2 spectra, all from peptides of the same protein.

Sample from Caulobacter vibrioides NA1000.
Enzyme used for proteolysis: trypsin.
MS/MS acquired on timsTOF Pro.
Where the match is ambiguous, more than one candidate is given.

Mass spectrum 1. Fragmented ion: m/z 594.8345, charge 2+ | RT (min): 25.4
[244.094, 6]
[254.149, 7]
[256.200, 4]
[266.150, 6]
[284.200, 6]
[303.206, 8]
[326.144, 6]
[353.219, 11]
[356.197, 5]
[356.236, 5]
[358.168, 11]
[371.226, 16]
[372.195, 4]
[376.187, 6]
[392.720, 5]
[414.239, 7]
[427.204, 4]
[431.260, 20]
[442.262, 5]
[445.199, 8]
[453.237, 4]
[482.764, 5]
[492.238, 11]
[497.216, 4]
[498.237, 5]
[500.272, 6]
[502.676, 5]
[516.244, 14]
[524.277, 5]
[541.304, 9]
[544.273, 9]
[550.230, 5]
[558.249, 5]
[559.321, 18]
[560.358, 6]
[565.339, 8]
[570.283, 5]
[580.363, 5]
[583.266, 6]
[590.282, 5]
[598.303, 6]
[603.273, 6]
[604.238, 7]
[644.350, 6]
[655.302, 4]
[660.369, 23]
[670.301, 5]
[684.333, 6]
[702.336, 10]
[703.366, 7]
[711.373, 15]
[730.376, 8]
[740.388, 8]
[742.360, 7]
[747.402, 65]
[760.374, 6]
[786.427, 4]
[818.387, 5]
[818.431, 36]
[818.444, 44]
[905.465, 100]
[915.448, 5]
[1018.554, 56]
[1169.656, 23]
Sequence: GLISASTQQVGK (confidence 0.99)
Explained peaks: 256.200 -> a3, 284.200 -> b3, 303.206 -> y3, 353.219 -> b4-H2O, 371.226 -> b4, 414.239 -> y4-NH3, 431.260 -> y4, 442.262 -> b5, 453.237 -> y9²⁺, 559.321 -> y5, 660.369 -> y6, 730.376 -> y7-NH3, 740.388 -> b8-H2O, 747.402 -> y7, 818.431 -> y8, 905.465 -> y9, 1018.554 -> y10

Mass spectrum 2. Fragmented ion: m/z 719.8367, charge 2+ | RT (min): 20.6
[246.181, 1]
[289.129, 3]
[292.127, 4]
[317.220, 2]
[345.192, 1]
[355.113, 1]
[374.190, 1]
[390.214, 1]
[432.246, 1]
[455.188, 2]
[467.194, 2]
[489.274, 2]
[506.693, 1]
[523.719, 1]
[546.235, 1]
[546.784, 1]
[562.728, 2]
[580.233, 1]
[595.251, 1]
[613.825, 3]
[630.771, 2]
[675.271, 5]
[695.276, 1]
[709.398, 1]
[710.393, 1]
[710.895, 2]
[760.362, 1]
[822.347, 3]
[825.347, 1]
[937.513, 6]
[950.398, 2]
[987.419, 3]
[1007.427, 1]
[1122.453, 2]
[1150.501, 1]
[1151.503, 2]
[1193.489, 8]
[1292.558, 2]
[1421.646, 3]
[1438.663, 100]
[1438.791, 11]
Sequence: MREEEFQGDAVK (confidence 0.99)
Explained peaks: 246.181 -> y2, 317.220 -> y3, 374.190 -> y7-NH3²⁺, 432.246 -> y4, 467.194 -> b7-NH3²⁺, 489.274 -> y5, 546.235 -> b4, 675.271 -> b5, 822.347 -> b6, 950.398 -> b7, 1007.427 -> b8, 1122.453 -> b9, 1193.489 -> b10, 1292.558 -> b11, 1438.663 -> precursor

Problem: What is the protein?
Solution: Methyl-accepting chemotaxis protein (CCNA_02364, A0A0H3CBW6).

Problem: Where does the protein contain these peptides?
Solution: MREEEFQGDAVK (449-460), GLISASTQQVGK (628-639).

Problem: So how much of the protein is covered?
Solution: The sequence coverage is 24 of 781 residues, equal to 3%.